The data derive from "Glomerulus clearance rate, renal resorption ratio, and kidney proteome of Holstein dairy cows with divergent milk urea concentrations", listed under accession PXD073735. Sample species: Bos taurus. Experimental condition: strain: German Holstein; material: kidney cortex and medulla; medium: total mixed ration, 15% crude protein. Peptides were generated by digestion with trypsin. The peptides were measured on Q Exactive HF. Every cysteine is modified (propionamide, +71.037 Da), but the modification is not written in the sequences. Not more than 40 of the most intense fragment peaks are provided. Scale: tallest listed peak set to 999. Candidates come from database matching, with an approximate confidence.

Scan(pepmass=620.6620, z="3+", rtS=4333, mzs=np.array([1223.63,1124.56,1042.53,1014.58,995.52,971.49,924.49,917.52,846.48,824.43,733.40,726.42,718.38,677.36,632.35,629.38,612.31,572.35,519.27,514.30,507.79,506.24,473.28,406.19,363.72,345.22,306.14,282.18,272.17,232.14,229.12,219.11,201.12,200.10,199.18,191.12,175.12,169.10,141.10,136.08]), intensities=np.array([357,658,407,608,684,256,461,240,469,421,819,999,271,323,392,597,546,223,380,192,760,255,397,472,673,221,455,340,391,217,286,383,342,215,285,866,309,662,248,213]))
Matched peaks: 175.12 (y1), 232.14 (y2), 345.22 (y3), 473.28 (y4), 572.35 (y5), 629.38 (y6), 726.42 (y7), 363.72 (y7(2+)), 924.49 (y9), 995.52 (y10), 1124.56 (y11), 1223.63 (y12), 612.31 (y12(2+)), 219.11 (b2), 733.40 (y14-H2O(2+)), 506.24 (b5-H2O), 718.38 (b7-H2O), 191.12 (a2), 201.12 (internal VE-CO), 229.12 (internal VE), 306.14 (internal FTG)
Match: AFTGFIVEAD(-h2o)TPGVQIGR
Est. probability: 0.50
Lower-ranked matches: AFTGFIVEADT(-h2o)PGVQIGR - 0.40
Protein match: Medium-chain specific acyl-CoA dehydrogenase, mitochondrial (ACADM, Q3SZB4)
Species: Bos taurus
Neutral mass: 1858.964 Da